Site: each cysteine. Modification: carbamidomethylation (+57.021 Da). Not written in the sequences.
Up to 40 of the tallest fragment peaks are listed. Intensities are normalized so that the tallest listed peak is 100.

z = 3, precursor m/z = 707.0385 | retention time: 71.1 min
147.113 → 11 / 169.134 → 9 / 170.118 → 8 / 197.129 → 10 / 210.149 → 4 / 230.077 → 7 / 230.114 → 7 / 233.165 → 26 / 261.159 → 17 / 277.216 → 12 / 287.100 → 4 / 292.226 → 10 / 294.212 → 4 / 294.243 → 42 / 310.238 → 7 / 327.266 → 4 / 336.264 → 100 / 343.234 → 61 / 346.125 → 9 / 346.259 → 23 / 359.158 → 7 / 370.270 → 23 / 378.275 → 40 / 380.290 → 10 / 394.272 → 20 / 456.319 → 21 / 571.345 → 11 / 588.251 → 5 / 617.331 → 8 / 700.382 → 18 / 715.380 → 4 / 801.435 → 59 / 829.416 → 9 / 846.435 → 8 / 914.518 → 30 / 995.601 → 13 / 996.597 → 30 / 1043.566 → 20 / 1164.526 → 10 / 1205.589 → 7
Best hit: LFLNETQTQEITEDIPVK picked at isotope +1, 90%
Intensity explained: 47% | Backbone bonds with an ion: 11 of 17 | Protein: Isoleucine--tRNA ligase, cytoplasmic (IARS1, P41252) | Stretches of unproven order: L1-F2, L3-E5, T6-Q7, T8-Q9, P16-V17
Fragment matches:
147.113: y(1)
343.234: y(3)
456.319: y(4)
571.345: y(5)
700.382: y(6)
801.435: y(7)
914.518: y(8)
1043.566: y(9)
261.159: b(2)
617.331: b(5)
846.435: b(7)
829.416: b(7)-NH3
233.165: a(2)
169.134: internal PV-CO
197.129: internal PV
230.114: internal TQ
346.125: internal TED
359.158: internal ETQ

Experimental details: Source species: Homo sapiens. Recorded for this sample: strain: U2OS; treatment: untreated; time: 0 h; extract: His10-SUMO-2 conjugate purification (denaturing). For digestion, trypsin was used. The spectra were recorded with HCD fragmentation.